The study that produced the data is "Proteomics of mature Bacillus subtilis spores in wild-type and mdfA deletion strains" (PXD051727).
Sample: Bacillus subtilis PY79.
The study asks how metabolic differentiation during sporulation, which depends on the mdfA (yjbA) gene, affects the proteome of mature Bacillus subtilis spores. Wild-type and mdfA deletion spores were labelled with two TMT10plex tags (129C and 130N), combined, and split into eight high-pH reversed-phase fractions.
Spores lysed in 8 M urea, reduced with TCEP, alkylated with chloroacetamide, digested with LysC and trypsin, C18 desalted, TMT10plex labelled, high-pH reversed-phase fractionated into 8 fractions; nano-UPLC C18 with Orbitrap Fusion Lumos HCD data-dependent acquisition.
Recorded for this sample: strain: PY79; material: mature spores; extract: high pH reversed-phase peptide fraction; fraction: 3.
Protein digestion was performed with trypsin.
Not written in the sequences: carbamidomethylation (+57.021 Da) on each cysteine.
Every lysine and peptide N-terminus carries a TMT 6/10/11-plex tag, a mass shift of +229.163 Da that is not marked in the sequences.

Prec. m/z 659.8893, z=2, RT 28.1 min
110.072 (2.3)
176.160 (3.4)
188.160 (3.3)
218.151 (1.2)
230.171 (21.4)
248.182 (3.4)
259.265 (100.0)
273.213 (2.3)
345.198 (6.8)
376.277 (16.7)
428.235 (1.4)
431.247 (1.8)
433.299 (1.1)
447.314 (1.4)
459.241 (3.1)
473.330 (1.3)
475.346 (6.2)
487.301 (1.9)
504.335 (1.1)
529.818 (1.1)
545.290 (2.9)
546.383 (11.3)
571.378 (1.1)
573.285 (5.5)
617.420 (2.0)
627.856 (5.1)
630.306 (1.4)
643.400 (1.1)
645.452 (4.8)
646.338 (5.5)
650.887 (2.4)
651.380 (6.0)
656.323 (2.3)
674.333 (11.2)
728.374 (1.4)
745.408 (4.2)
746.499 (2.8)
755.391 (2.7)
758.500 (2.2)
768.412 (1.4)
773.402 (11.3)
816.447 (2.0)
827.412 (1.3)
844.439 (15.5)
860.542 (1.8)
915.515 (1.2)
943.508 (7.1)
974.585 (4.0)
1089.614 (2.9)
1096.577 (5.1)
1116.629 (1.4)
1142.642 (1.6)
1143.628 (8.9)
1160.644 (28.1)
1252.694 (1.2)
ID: DNNTVAVK
Est. probability: 0.99
PTMs: only the fixed ones; Formula: C51[13C]8H101N13[15N]2O18; Precursor error: -1.3 ppm; Bond coverage: 7 of 7; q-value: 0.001; Source protein: Large ribosomal subunit protein uL6 (rplF, P46898); Position in protein: 21-28; Taxon: Bacillus subtilis; Precursor neutral mass: 1317.764 Da; Termini: one end was not made by the enzyme; Stretches of unproven order: none
Peak labels:
* 376.28 = y1
* 475.35 = y2
* 546.38 = y3
* 645.45 = y4
* 746.50 = y5
* 860.54 = y6
* 974.59 = y7
* 345.20 = b1
* 459.24 = b2
* 573.29 = b3
* 674.33 = b4
* 773.40 = b5
* 844.44 = b6
* 943.51 = b7
* 656.32 = b4-H2O
* 755.39 = b5-H2O
* 827.41 = b6-NH3
* 431.25 = a2
* 545.29 = a3
* 646.34 = a4
* 745.41 = a5
* 816.45 = a6
* 915.52 = a7
* 650.89 = prec-H2O++
* 651.38 = prec-NH3++
* 230.17 = intact tag